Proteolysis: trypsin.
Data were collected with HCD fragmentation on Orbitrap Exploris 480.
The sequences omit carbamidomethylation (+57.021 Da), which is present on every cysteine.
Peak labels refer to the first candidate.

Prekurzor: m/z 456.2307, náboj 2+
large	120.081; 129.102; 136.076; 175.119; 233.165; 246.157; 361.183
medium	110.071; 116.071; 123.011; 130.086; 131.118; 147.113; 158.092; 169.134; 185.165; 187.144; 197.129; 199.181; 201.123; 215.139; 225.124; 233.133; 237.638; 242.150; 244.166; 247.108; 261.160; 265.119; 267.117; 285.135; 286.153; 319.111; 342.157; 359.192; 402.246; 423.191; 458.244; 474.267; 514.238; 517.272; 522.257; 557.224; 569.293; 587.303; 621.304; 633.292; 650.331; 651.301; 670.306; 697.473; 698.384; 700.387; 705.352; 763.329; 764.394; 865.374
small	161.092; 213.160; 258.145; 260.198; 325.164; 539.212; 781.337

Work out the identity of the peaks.
m/z 120.08: F immonium
m/z 233.17: a_2
m/z 129.10: y_1-H2O
m/z 147.11: y_1
m/z 651.30: y_5
m/z 587.30: y_5-CH4SO
m/z 130.09: y_1-NH3
m/z 423.19: y_3
m/z 700.39: y_6-CH4SO
m/z 522.26: y_4
m/z 764.39: y_6
m/z 359.19: y_3-CH4SO
m/z 633.29: y_5-H2O
m/z 261.16: b_2
m/z 258.15: y_2-H2O

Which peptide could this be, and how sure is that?
FLEVM[+15.9949]EK
Probability: 99%

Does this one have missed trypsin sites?
None.

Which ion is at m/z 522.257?
That peak, m/z 522.257, is y_4: the last 4 residues (VMEK), charge 1+.

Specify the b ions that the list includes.
b2.